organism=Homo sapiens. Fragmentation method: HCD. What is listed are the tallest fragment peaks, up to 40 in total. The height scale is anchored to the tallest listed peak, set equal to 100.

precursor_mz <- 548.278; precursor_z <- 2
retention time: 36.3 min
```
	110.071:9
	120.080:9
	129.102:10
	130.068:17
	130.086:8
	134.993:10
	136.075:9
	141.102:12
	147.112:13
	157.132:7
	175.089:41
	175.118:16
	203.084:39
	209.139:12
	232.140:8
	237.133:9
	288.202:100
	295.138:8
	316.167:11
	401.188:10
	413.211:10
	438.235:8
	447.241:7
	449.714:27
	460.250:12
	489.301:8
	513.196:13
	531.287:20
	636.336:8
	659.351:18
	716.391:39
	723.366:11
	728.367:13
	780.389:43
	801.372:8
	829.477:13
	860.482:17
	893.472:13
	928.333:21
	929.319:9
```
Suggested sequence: MALGSM(ox)GSVVK (0.99)
Modifications: oxidation on M6
Calculated mass: 1094.5464 Da
Matched intensity: 40%
Cleavages seen: 6 of 10
Protein's organism: Homo sapiens
Order not fixed by the main ion series: M1-A2, G7-V10
Fragment annotation: 129.102 = y1-H2O+ | 130.086 = y1-NH3+ | 147.112 = y1+ | 175.089 = a2+ | 203.084 = b2+ | 316.167 = b3+ | 438.235 = y9-H2O++ | 447.241 = y9++ | 489.301 = y5+ | 636.336 = y6+ | 716.391 = y8-CH4SO+ | 723.366 = y7+ | 780.389 = y8+ | 829.477 = y9-CH4SO+ | 893.472 = y9+